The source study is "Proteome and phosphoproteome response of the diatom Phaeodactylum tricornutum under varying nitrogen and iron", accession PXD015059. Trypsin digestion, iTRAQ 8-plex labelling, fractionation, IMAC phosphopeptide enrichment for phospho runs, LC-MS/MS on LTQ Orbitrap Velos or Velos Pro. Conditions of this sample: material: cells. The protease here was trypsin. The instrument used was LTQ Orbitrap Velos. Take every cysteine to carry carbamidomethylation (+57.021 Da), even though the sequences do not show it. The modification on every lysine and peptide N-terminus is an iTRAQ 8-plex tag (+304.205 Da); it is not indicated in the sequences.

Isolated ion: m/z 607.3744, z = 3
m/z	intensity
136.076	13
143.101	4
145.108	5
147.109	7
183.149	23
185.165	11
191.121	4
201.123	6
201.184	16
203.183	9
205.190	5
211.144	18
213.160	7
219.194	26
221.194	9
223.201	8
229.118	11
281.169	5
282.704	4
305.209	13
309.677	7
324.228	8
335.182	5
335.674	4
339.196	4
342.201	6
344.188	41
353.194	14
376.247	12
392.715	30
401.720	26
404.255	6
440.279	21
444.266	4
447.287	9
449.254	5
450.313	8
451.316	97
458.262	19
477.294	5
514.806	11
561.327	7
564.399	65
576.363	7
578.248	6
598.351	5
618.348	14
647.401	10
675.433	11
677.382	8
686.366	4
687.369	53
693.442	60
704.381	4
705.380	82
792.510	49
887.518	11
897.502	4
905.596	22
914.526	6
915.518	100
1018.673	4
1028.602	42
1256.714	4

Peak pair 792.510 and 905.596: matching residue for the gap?
The residue mass of leucine or isoleucine (L/I) is 113.084, which matches the gap of 113.086.

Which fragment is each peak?
* 451.316 = y_1
* 564.399 = y_2
* 282.704 = y_2 2+
* 693.442 = y_3
* 792.510 = y_4
* 905.596 = y_5
* 1018.673 = y_6
* 376.247 = b_1
* 447.287 = b_2
* 561.327 = b_3
* 618.348 = b_4
* 705.380 = b_5
* 915.518 = b_7
* 1028.602 = b_8
* 1256.714 = b_10
* 675.433 = y_3-H2O
* 687.369 = b_5-H2O
* 897.502 = b_7-H2O
* 677.382 = a_5
* 887.518 = a_7
* 183.149 = int. PI-CO
* 185.165 = int. LV-CO
* 201.123 = int. VE-CO
* 211.144 = int. PI
* 213.160 = int. LV
* 229.118 = int. VE
* 324.228 = int. PIL
* 342.201 = int. LVE
* 305.209 = cleaved tag

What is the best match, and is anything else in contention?
AANGSPILVELK (0.99)

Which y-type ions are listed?
y1, y2, y3, y4, y5 and y6.

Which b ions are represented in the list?
b1, b2, b3, b4, b5, b7, b8 and b10.

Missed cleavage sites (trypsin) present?
Zero missed sites.